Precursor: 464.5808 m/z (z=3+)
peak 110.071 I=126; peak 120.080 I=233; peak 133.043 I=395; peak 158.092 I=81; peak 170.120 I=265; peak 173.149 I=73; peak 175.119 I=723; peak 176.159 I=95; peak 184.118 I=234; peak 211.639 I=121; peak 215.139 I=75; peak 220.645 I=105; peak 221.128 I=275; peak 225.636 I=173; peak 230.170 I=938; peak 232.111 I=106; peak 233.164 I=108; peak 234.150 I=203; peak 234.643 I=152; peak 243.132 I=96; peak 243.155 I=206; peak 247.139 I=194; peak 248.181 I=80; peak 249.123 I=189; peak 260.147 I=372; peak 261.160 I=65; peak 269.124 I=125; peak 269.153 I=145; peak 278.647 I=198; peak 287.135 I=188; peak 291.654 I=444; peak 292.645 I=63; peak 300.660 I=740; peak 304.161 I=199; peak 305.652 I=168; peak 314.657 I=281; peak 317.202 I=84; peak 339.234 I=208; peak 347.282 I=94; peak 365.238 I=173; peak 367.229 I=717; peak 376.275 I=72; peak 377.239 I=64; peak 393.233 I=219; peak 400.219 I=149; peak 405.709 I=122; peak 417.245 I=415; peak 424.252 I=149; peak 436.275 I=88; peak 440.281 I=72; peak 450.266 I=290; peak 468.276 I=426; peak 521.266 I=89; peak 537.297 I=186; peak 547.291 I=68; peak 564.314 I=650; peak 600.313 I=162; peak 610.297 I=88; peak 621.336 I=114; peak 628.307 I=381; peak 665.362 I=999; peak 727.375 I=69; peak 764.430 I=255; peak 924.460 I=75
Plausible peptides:
- (+229.16)-HTC(+57.02)VTFLER (confidence 75%)
- (+229.16)-HTC(+57.02)VTFIER (confidence 20%)
The I/L forms fit the peaks equally well.
Identified fragments (first sequence):
110.071 → immonium H
120.080 → immonium F
133.043 → immonium C(cam)
158.092 → y1-17
175.119 → y1
184.118 → b1^2
215.139 → int LE-28
221.128 → int TF-28
225.636 → b2-18^2
230.170 → cleaved tag
233.164 → int FL-28
234.643 → b2^2
243.132 → int LE
249.123 → int TF
261.160 → int FL
287.135 → y2-17
304.161 → y2
305.652 → b3-18^2
314.657 → b3^2
339.234 → a1
367.229 → b1
400.219 → y3-17
405.709 → b5-18^2
417.245 → y3
440.281 → a2
450.266 → b2-18
468.276 → b2
547.291 → y4-17
564.314 → y4
600.313 → a3
610.297 → b3-18
628.307 → b3
665.362 → y5
727.375 → b4
764.430 → y6
924.460 → y7

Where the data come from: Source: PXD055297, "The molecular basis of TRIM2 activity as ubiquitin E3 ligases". Species listed for the study: Homo sapiens and Mus musculus. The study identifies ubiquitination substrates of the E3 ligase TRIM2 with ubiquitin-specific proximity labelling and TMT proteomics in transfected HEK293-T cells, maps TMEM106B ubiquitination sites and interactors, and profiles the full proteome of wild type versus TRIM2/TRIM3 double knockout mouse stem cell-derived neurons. The sample: method: TMT isobaric labelling, high pH reversed-phase fractionation, nanoLC-MS/MS DDA; fraction: fraction 10. Digestion enzyme: trypsin. Fragmentation was carried out by HCD.